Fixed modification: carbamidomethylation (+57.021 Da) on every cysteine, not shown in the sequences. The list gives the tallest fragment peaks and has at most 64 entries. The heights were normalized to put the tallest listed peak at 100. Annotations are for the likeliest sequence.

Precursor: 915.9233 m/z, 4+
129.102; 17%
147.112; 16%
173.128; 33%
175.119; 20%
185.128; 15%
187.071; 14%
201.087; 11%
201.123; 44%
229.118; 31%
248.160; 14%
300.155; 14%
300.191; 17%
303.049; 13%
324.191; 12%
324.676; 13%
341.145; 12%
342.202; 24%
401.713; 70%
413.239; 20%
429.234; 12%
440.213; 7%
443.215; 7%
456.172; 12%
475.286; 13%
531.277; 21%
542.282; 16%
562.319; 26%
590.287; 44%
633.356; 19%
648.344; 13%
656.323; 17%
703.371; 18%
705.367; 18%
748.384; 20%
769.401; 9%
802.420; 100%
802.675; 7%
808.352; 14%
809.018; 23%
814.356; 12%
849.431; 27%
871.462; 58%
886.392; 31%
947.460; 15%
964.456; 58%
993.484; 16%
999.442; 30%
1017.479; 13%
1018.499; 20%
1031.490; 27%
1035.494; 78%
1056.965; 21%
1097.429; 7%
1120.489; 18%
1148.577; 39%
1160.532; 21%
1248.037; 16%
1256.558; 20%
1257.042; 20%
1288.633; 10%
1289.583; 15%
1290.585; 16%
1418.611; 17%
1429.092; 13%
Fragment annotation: y1 +K at 147.11, y2 +T at 248.16, y5 +GGL at 475.29, y6 +S at 562.32, y7 +A at 633.36, y8 +D at 748.38, y9 +T at 849.43, y10 +D at 964.46, y11 +A at 1035.49, y12 +L at 1148.58, b2 +SL at 201.12, b3 +V at 300.19, b4 +E at 429.23, b12³⁺ at 443.22, b16²⁺ at 886.39, b18²⁺ +PE at 999.44, b20²⁺ +NQ at 1120.49, b22³⁺ +NS at 814.36, b23²⁺ +A at 1256.56, y1-H2O at 129.10, y11-H2O at 1017.48, y14-H2O at 1288.63, b23-NH3²⁺ at 1248.04, a2 at 173.13, internal-LAD at 300.16, internal-LVE-H2O at 324.19, internal-PEN at 341.15, internal-LVE at 342.20, internal-DPEN at 456.17
Match: SLVEPKEDEKGDDVDDPENQNSALADTDASGGLTK at M+1 (prob. 90%)
Chemical formula: C149H239N41O66; Species: Homo sapiens; Observed mass: 3659.664 Da (M+1 peak)

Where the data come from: In terms of species, the sample is from Homo sapiens. The sample: method: strong cation exchange fractionation; extract: strong cation exchange peptide fraction; fraction: SCX fraction 3. Proteins were subjected to digestion with trypsin. For these spectra the fragmentation method was HCD.